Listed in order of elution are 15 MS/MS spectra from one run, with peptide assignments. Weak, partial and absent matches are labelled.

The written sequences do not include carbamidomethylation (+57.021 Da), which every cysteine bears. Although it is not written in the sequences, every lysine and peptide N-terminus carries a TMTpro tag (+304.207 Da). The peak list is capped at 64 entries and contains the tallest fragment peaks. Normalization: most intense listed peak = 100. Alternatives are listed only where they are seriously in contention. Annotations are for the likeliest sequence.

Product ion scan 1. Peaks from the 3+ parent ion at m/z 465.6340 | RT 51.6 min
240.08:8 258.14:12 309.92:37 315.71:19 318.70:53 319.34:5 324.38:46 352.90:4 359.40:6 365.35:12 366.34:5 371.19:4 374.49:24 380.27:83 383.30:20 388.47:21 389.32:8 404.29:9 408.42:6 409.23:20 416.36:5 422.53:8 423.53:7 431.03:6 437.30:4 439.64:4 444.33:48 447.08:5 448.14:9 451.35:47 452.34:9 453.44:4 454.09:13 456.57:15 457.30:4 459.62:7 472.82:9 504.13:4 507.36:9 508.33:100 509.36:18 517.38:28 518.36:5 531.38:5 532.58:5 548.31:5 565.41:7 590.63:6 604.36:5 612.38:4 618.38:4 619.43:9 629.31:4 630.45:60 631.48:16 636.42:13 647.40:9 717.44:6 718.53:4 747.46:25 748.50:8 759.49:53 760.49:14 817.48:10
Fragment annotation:
y_1	451.35
y_2	508.33
y_3	636.42
y_3²⁺	318.70
y_4²⁺	383.30
b_1	404.29
b_2	517.38
b_3	630.45
b_4	759.49
b_4²⁺	380.27
b_5²⁺	444.33
b_6²⁺	472.82
y_3-H2O	618.38
y_3-NH3	619.43
y_4-H2O	747.46
y_1 iso1	452.34
y_2 iso1	509.36
b_2 iso1	518.36
b_3 iso1	631.48
y_4-H2O iso1	748.50
b_4 iso1	760.49
Possible peptides:
#1 VLLEQGK (99%)
Elemental formula: C51[13C]14H113N11[15N]4O17 | Source protein: Citrate synthase, mitochondrial (CS, O75390) | Measured neutral mass: 1393.880 Da | Peptide ends: one end was not made by the enzyme

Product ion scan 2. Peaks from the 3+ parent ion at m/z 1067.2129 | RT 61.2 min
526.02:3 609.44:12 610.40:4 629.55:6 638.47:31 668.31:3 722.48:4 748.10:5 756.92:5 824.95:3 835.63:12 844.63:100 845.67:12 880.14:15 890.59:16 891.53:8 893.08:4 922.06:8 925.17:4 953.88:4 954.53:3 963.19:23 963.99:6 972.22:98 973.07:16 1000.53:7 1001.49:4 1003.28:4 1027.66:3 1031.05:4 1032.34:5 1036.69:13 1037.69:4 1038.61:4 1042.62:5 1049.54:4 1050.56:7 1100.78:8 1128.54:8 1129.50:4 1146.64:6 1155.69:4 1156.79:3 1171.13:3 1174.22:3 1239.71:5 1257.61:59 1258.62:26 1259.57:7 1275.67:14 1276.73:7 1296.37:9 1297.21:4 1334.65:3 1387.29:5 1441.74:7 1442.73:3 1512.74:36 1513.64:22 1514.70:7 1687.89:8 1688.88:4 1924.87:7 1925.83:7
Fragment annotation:
y_3	609.44
y_4	722.48
y_6	890.59
y_7	1050.56
y_10	1275.67
y_10²⁺	638.47
y_16	1687.89
y_16²⁺	844.63
y_17²⁺	880.14
y_19²⁺	972.22
y_20²⁺	1036.69
y_22²⁺	1100.78
y_23²⁺	1174.22
b_7	1000.53
b_9	1128.54
b_10	1257.61
b_12	1441.74
b_13	1512.74
b_19	1924.87
b_23²⁺	1155.69
b_26²⁺	1296.37
y_16-H2O²⁺	835.63
y_20-H2O²⁺	1027.66
b_15-H2O²⁺	824.95
b_21-H2O²⁺	1031.05
b_23-H2O²⁺	1146.64
b_19²⁺ or y_19-H2O²⁺	963.19
y_3 iso1	610.40
y_6 iso1	891.53
b_7 iso1	1001.49
b_9 iso1	1129.50
b_10 iso1	1258.62
y_10 iso1	1276.73
b_12 iso1	1442.73
b_13 iso1	1513.64
y_16 iso1	1688.88
b_19 iso1	1925.83
Possible peptides:
#1 SISSSSFGAEPSAPGGGGSPGACPALGTK (90%)
Elemental formula: C124[13C]14H221N33[15N]4O47S | Source protein: Reticulon-3 (RTN3, O95197) | Measured neutral mass: 3198.617 Da | Peptide ends: one end was not made by the enzyme

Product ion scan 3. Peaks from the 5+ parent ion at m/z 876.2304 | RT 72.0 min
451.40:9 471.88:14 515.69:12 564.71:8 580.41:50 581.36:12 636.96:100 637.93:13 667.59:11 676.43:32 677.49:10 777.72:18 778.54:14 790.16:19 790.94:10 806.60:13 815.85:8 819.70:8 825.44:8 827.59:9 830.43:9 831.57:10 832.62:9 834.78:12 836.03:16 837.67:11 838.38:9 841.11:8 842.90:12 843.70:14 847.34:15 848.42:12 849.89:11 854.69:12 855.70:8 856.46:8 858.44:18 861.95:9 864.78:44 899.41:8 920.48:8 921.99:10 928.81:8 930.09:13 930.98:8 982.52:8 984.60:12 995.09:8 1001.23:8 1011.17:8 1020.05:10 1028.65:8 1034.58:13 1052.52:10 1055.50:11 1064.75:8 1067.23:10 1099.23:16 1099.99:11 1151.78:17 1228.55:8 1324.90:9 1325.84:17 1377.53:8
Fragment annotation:
y_1	451.40
y_4	676.43
y_5	777.72
y_6	864.78
b_7²⁺	580.41
b_8²⁺	636.96
b_12²⁺	806.60
y_4 iso1	677.49
Possible peptides:
#1 THLCDVEIPGQGPMCESNSTMPGPSLESPVSTPAGK with an M+1 precursor (90%)
Elemental formula: C172[13C]14H301N45[15N]4O63S4 | Source protein: Deaminated glutathione amidase (NIT1, Q86X76) | Measured neutral mass: 4376.116 Da (M+1 peak)

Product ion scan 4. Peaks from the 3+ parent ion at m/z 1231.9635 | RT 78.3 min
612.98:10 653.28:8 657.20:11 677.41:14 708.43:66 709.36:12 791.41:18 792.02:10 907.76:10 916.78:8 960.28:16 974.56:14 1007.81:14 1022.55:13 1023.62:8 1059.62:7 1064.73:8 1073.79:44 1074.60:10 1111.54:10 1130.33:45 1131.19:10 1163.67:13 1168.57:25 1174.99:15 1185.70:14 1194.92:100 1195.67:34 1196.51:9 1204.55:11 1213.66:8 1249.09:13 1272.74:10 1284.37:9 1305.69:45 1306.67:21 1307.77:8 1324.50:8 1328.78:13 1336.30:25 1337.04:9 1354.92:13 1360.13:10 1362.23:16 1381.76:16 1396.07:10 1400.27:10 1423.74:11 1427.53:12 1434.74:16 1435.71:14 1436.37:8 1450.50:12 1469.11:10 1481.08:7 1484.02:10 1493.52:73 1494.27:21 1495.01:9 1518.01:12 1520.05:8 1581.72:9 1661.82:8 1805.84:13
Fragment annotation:
y_3	708.43
y_6	1022.55
y_9	1305.69
y_9²⁺	653.28
y_10	1434.74
y_12	1661.82
y_21²⁺	1360.13
y_23²⁺	1481.08
b_7	974.56
b_8	1111.54
b_9²⁺	612.98
b_10²⁺	677.41
b_12	1581.72
b_12²⁺	791.41
b_14²⁺	916.78
b_15²⁺	960.28
b_17²⁺	1073.79
b_18²⁺	1130.33
b_19²⁺	1194.92
b_22²⁺	1336.30
b_23²⁺	1400.27
b_25²⁺	1493.52
b_16-H2O²⁺	1007.81
b_17-H2O²⁺	1064.73
b_19-H2O²⁺	1185.70
y_3 iso1	709.36
y_6 iso1	1023.62
y_9 iso1	1306.67
Possible peptides:
#1 SAAAQQLHLEIDSYSLNIEPADQADPCK with an M+1 precursor (99%)
Elemental formula: C147[13C]14H256N38[15N]4O54S | Source protein: Interphotoreceptor matrix proteoglycan 1 (IMPG1, Q17R60) | Measured neutral mass: 3692.869 Da (M+1 peak)

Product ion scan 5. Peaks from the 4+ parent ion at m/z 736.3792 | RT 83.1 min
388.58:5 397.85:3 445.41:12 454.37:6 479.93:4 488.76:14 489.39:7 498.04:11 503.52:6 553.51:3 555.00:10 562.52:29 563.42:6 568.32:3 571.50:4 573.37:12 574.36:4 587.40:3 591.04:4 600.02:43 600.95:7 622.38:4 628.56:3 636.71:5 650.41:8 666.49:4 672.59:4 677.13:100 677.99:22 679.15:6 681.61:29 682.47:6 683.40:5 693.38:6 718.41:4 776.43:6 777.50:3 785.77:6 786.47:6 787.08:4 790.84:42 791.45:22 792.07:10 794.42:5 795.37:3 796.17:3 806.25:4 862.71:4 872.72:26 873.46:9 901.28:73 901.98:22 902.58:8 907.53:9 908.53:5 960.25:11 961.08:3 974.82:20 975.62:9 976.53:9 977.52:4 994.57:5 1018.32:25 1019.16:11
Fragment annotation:
y_9²⁺	555.00
y_11²⁺	677.13
y_13²⁺	790.84
y_14²⁺	872.72
y_15²⁺	901.28
y_16²⁺	974.82
y_17²⁺	1018.32
b_3	622.38
b_4	693.38
b_5	794.42
b_6	907.53
b_9²⁺	600.02
b_5-H2O	776.43
b_7-H2O	976.53
b_5-H2O iso1	777.50
b_6 iso1	908.53
b_7-H2O iso1	977.52
Possible peptides:
#1 STEATLSFGYLDPFPPEERPEVR with an M+1 precursor (99%)
Elemental formula: C127[13C]7H202N30[15N]2O42 | Source protein: Contactin-1 (CNTN1, Q12860) | Measured neutral mass: 2941.488 Da (M+1 peak)

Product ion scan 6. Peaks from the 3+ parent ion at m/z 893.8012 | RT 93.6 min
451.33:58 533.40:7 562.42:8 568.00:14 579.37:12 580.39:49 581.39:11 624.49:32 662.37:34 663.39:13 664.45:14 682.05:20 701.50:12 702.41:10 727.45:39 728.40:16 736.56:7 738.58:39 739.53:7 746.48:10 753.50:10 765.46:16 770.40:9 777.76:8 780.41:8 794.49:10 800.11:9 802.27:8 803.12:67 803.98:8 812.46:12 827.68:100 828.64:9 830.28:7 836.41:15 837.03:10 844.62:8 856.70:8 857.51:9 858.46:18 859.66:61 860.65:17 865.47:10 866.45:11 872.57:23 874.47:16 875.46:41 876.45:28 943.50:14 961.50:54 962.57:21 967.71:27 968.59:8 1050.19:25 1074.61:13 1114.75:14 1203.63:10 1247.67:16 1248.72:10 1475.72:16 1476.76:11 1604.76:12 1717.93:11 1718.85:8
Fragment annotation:
y_1	451.33
y_2	580.39
y_3	727.45
y_4	874.47
y_5	961.50
y_6	1074.61
y_7	1203.63
y_11²⁺	830.28
b_2	533.40
b_3	662.37
b_8	1247.67
b_8²⁺	624.49
b_9²⁺	682.05
b_10	1475.72
b_10²⁺	738.58
b_11	1604.76
b_11²⁺	803.12
b_12	1717.93
b_12²⁺	859.66
b_15²⁺	1050.19
y_2-H2O	562.42
y_4-NH3	857.51
y_5-H2O	943.50
b_14-H2O²⁺	967.71
b_16²⁺ or y_16-NH3²⁺	1114.75
y_2 iso1	581.39
b_3 iso1	663.39
y_3 iso1	728.40
y_5 iso1	962.57
b_8 iso1	1248.72
b_10 iso1	1476.76
b_12 iso1	1718.85
Possible peptides:
#1 EVEPFNNIDIEISM[Oxidation]FEK with an M+1 precursor (99%)
Elemental formula: C108[13C]14H190N22[15N]4O38S | Source protein: Structural maintenance of chromosomes flexible hinge domain-containing protein 1 (SMCHD1, A6NHR9) | Measured neutral mass: 2678.382 Da (M+1 peak)

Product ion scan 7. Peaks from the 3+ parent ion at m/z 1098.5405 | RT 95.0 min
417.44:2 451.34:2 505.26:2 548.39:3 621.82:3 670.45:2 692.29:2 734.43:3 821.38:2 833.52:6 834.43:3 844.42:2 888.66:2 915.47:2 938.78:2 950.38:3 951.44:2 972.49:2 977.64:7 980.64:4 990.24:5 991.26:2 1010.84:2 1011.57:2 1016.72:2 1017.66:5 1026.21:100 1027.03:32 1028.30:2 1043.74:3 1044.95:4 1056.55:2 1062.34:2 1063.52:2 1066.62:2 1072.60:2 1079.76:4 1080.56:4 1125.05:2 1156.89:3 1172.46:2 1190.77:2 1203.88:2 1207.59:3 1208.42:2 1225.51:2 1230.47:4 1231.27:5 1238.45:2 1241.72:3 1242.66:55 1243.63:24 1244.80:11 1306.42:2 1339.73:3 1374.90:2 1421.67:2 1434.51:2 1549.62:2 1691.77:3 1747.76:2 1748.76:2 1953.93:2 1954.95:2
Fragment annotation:
y_5	692.29
y_6	821.38
y_7	950.38
y_9	1207.59
y_10	1306.42
y_12	1549.62
y_16	1953.93
y_16²⁺	977.64
y_17²⁺	1026.21
y_19²⁺	1156.89
y_20²⁺	1230.47
b_4	734.43
b_5	833.52
b_6	980.64
b_8	1242.66
b_9	1339.73
b_16²⁺	1043.74
b_5 iso1	834.43
y_7 iso1	951.44
y_9 iso1	1208.42
b_8 iso1	1243.63
y_16 iso1	1954.95
Possible peptides:
#1 TLNTVFDFPPPPLDQVQEEECEVER with an M+1 precursor (99%)
Elemental formula: C139[13C]7H223N33[15N]2O49S | Source protein: Rho guanine nucleotide exchange factor 12 (ARHGEF12, Q9NZN5) | Measured neutral mass: 3292.600 Da (M+1 peak)

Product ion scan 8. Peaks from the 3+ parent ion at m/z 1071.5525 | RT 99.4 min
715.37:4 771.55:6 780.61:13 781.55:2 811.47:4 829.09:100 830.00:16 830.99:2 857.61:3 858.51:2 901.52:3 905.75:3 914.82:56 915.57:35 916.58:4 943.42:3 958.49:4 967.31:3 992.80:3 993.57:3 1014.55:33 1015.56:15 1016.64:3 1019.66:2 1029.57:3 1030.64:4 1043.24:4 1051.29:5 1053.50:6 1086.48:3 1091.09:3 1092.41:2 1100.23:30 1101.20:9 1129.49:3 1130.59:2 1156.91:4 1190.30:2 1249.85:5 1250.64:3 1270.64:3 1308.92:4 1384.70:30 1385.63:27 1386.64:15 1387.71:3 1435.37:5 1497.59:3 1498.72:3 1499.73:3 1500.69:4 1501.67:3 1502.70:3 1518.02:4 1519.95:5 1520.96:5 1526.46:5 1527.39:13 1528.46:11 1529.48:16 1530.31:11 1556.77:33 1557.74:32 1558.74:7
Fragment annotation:
y_6	715.37
y_8	901.52
y_9	1014.55
y_10	1129.49
y_13	1384.70
y_14	1499.73
y_15	1556.77
b_4	811.47
b_5	958.49
b_6	1086.48
b_8	1270.64
b_11²⁺	829.09
b_14²⁺	943.42
b_17²⁺	1100.23
b_25²⁺	1519.95
y_17²⁺ or b_13²⁺	914.82
y_9 iso1	1015.56
y_10 iso1	1130.59
y_15 iso1	1557.74
Possible peptides:
#1 YETLFQALDRN[Deamidated]GDGVVDIGELQEGLR (95%)
Elemental formula: C134[13C]7H223N35[15N]2O48 | Source protein: Mitochondrial adenyl nucleotide antiporter SLC25A24 (SLC25A24, Q6NUK1) | Measured neutral mass: 3211.636 Da

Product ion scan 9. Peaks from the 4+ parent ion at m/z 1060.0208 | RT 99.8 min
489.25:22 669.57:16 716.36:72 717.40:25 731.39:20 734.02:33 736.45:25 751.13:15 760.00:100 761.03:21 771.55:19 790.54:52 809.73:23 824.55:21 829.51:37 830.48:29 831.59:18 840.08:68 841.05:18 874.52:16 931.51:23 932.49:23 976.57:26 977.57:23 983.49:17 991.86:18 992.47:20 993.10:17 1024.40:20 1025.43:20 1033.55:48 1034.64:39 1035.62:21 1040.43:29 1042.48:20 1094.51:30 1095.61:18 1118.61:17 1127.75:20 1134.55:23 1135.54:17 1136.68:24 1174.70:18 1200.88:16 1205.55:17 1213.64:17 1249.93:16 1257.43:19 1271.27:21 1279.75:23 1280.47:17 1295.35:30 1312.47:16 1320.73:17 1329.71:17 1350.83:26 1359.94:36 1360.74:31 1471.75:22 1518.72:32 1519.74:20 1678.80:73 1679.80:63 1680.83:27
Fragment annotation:
y_4	489.25
y_6	716.36
y_7	829.51
y_8	976.57
y_9	1033.55
y_10	1134.55
y_11	1205.55
y_12	1320.73
y_14	1518.72
y_14²⁺	760.00
y_15²⁺	824.55
y_18²⁺	992.47
y_23²⁺	1279.75
b_4	731.39
b_6	931.51
b_7	1094.51
b_10²⁺	734.02
b_11²⁺	790.54
b_12	1678.80
b_12²⁺	840.08
b_17²⁺	1127.75
b_19²⁺	1213.64
b_20²⁺	1295.35
b_21²⁺	1359.94
b_17-H2O²⁺	1118.61
b_21-H2O²⁺	1350.83
y_6 iso1	717.40
y_9 iso1	1034.64
b_7 iso1	1095.61
y_10 iso1	1135.54
y_14 iso1	1519.74
b_12 iso1	1679.80
Possible peptides:
#1 ESPLSLYNEELVSM[Oxidation]NVQGDYEPTDATGFININSLR with an M+1 precursor (85%)
Elemental formula: C178[13C]7H288N44[15N]2O65S | Source protein: Argininosuccinate synthase (ASS1, P00966) | Measured neutral mass: 4236.054 Da (M+1 peak)

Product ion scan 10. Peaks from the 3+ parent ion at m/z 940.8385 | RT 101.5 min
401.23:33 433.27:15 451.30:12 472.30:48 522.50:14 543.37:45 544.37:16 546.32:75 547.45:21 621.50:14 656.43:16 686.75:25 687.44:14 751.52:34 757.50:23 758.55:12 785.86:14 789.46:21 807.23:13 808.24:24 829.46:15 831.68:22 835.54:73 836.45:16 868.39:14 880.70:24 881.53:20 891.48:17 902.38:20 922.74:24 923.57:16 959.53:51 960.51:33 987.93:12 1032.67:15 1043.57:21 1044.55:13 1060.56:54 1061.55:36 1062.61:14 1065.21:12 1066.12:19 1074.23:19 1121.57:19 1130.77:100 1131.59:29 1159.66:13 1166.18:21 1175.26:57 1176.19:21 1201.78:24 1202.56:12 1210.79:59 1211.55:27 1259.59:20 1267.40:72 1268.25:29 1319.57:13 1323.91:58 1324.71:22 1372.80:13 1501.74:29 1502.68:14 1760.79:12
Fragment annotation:
y_3	401.23
y_4	472.30
y_5	543.37
y_6	656.43
y_7	757.50
y_9	959.53
y_10	1060.56
y_11	1159.66
y_12	1319.57
b_2	433.27
b_3	546.32
b_6	829.46
b_8	1043.57
b_10	1259.59
b_11	1372.80
b_12	1501.74
b_12²⁺	751.52
b_13²⁺	831.68
b_14	1760.79
b_17²⁺	1032.67
b_20²⁺	1175.26
b_21²⁺	1210.79
b_22²⁺	1267.40
b_23²⁺	1323.91
b_18-H2O²⁺	1074.23
b_20-H2O²⁺	1166.18
b_21-H2O²⁺	1201.78
b_19-H2O²⁺ or b_9	1130.77
y_5 iso1	544.37
b_3 iso1	547.45
y_7 iso1	758.55
y_9 iso1	960.51
b_8 iso1	1044.55
y_10 iso1	1061.55
b_12 iso1	1502.68
Possible peptides:
#1 GALPEGITSELECVTN[Deamidated]STLAAIIR (95%)
Elemental formula: C115[13C]7H207N29[15N]2O42S | Source protein: Actin-binding protein WASF3 (WASF3, Q9UPY6) | Measured neutral mass: 2819.494 Da

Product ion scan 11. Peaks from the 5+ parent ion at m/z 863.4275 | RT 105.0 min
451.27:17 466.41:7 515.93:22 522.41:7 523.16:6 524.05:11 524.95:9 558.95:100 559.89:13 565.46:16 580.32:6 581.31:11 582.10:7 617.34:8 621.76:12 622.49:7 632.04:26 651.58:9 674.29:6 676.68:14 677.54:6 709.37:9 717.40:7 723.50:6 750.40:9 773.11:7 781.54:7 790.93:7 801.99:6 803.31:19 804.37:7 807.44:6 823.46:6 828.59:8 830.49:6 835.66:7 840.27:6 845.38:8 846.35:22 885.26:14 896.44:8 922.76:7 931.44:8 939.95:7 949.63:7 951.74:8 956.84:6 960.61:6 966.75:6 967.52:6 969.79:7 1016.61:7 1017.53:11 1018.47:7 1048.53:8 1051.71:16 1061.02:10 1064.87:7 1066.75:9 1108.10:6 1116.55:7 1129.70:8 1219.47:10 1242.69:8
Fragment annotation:
y_1	451.27
y_2	580.32
y_3	709.37
y_8	1116.55
y_8²⁺	558.95
b_3	622.49
b_6	949.63
b_7	1048.53
b_9²⁺	632.04
b_4-H2O	717.40
b_5-H2O	830.49
b_6-H2O	931.44
Possible peptides:
#1 DDSIITVLTGN[Deamidated]GDYYSSGNDLTNFTDIPPGGVEEK (45%)
#2 DDSIITVLTGNGDYYSSGN[Deamidated]DLTNFTDIPPGGVEEK (25%)
#3 DDSIITVLTGNGDYYSSGNDLTN[Deamidated]FTDIPPGGVEEK (20%)
Source protein: Enoyl-CoA delta isomerase 2 (ECI2, O75521) | Measured neutral mass: 4312.101 Da

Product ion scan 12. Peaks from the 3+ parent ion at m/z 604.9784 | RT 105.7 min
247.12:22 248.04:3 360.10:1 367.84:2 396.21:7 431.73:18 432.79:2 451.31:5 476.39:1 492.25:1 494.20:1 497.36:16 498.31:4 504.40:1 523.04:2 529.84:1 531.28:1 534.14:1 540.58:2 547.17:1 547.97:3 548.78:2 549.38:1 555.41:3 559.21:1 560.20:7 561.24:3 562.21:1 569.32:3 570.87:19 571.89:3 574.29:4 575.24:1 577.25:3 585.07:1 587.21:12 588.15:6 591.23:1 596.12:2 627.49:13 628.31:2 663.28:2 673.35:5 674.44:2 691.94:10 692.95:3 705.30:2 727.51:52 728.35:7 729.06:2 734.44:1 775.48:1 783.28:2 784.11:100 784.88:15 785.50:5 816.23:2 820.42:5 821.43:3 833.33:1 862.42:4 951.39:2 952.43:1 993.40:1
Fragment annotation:
y_2	247.12
y_5	560.20
y_6	673.35
y_7	820.42
b_7	862.42
b_7²⁺	431.73
b_8²⁺	497.36
b_9²⁺	570.87
b_10²⁺	627.49
b_11²⁺	691.94
b_12²⁺	727.51
b_13²⁺	784.11
b_3-H2O	574.29
y_5 iso1	561.24
b_3-H2O iso1	575.24
y_6 iso1	674.44
y_7 iso1	821.43
Possible peptides:
#1 GTEAAGAMFLEAIPM (90%)
Elemental formula: C74[13C]7H130N16[15N]2O24S2 | Source protein: Alpha-1-antitrypsin (SERPINA1, P01009) | Measured neutral mass: 1811.913 Da | Peptide ends: one end was not made by the enzyme

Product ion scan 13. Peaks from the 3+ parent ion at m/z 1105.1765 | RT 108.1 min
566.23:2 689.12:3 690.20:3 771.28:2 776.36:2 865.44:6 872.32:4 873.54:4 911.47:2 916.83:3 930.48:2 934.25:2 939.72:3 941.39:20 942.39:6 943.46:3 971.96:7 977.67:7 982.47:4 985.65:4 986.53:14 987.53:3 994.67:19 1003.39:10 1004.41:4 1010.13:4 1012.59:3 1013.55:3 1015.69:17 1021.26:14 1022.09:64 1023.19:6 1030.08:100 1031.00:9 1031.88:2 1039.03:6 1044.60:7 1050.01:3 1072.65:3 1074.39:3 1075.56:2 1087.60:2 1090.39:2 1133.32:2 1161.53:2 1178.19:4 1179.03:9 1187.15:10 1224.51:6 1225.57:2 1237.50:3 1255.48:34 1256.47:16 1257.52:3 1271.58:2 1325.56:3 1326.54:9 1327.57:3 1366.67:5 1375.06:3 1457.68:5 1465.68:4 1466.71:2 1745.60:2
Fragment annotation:
y_5	566.23
y_8	941.39
y_11	1255.48
y_12	1326.54
b_6	982.47
b_8	1224.51
b_9	1325.56
b_12	1745.60
b_13²⁺	930.48
b_14²⁺	994.67
b_15²⁺	1030.08
b_18²⁺	1187.15
y_11-H2O	1237.50
y_8 iso1	942.39
b_8 iso1	1225.57
y_11 iso1	1256.47
y_12 iso1	1327.57
Possible peptides:
#1 GFSQEELETCM[Oxidation]INQAPGCPDYSILSF (75%)
#2 GFSQEELETCMINQAP[Oxidation]GCPDYSILSF (15%)
Too few site-determining ions to place the modification firmly.
Source protein: 4-aminobutyrate aminotransferase, mitochondrial (ABAT, P80404) | Measured neutral mass: 3312.508 Da

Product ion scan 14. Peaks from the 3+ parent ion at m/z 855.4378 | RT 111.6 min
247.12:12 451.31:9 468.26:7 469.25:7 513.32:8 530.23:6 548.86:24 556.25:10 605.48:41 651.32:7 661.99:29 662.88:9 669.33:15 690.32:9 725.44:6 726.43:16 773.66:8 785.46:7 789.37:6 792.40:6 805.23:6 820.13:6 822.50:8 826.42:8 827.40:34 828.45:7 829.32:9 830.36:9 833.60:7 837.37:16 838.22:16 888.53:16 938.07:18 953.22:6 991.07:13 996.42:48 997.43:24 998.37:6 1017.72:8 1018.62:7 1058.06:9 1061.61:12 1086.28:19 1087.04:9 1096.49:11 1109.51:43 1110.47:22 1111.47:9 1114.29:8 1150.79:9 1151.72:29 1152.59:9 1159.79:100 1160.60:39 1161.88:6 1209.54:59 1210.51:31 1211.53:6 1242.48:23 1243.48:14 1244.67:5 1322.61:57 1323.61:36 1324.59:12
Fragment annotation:
y_2	247.12
y_5	530.23
y_6	690.32
y_7	789.37
y_11	1242.48
b_7	1096.49
b_7²⁺	548.86
b_8	1209.54
b_8²⁺	605.48
b_9	1322.61
b_9²⁺	661.99
b_13²⁺	888.53
b_14²⁺	938.07
b_16²⁺	1061.61
b_18²⁺	1159.79
b_18-H2O²⁺	1150.79
b_8 iso1	1210.51
y_11 iso1	1243.48
b_9 iso1	1323.61
Possible peptides:
#1 FSLDEEAILPDQIVCSPVPM (90%)
Elemental formula: C108[13C]7H183N23[15N]2O36S2 | Source protein: 5'-3' exoribonuclease 2 (XRN2, Q9H0D6) | Measured neutral mass: 2563.292 Da | Peptide ends: one end was not made by the enzyme

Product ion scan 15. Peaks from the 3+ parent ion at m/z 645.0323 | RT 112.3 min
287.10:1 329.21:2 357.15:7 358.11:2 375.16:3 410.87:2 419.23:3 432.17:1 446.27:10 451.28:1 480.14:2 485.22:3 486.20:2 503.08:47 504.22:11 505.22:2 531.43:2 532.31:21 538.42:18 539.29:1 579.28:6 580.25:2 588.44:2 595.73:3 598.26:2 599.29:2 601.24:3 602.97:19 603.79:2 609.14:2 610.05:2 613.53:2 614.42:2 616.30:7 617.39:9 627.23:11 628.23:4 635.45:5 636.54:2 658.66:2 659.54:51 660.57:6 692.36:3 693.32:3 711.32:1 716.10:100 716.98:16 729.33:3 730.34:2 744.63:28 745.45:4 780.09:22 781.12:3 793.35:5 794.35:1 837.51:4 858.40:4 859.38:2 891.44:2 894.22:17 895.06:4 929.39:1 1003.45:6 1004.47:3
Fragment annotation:
y_3	375.16
y_4	446.27
y_5	503.08
y_6	616.30
y_7	729.33
y_8	858.40
b_6	891.44
b_8²⁺	538.42
b_9²⁺	602.97
b_10²⁺	659.54
b_11²⁺	716.10
b_12²⁺	744.63
b_13²⁺	780.09
b_14²⁺	837.51
b_15²⁺	894.22
y_3-H2O	357.15
y_5-H2O	485.22
y_3-H2O iso1	358.11
y_5-H2O iso1	486.20
y_5 iso1	504.22
y_7 iso1	730.34
y_8 iso1	859.38
Possible peptides:
#1 VTSEVALAEILGADLQ (90%)
Elemental formula: C79[13C]7H146N18[15N]2O29 | Source protein: Retinol-binding protein 3 (RBP3, P10745) | Measured neutral mass: 1932.075 Da | Peptide ends: one end was not made by the enzyme

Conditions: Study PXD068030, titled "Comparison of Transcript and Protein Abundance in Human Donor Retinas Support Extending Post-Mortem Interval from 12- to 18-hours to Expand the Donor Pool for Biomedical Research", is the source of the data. Derived from Homo sapiens. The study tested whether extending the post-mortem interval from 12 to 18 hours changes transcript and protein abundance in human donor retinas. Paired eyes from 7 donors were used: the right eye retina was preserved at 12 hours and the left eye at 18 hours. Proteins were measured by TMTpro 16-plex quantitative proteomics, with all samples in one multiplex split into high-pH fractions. Recorded for this sample: material: retina (macular punch inferior to fovea); mixed in multiplex: post-mortem interval 12 h and 18 h, 7 donors; fraction: high pH fraction 24% acetonitrile. The proteins underwent trypsin digestion. MS2 spectra: CID, acquired on Orbitrap Eclipse. Fragment m/z values are accurate only to about 0.5.